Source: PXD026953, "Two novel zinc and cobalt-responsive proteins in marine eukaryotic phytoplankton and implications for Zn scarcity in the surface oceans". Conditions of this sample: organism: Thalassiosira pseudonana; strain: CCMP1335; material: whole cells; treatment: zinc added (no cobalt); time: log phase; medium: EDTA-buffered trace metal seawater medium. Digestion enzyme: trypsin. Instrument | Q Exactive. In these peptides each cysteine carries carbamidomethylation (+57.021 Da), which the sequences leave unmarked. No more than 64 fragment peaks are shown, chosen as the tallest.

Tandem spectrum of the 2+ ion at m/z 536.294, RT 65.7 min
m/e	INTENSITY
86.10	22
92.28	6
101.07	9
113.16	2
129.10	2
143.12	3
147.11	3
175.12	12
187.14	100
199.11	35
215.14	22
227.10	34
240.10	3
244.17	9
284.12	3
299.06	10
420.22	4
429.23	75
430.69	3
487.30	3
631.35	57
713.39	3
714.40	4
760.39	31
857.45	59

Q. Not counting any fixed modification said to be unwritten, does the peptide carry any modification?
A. No.

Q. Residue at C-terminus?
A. R = arginine.

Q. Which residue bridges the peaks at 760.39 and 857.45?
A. Difference 97.06, in line with proline (P) (residue mass 97.05).

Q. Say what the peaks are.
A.
mz,ion
175.12,y1
487.30,y4
631.35,y6
760.39,y7
857.45,y8
429.23,y8^2
215.14,b2
420.22,y8-H2O^2
187.14,a2
199.11,internal PE-CO
227.10,internal PE
284.12,internal PEG
86.10,immonium L/I

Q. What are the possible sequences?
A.
* TLPEGSVNVR (confidence 0.99)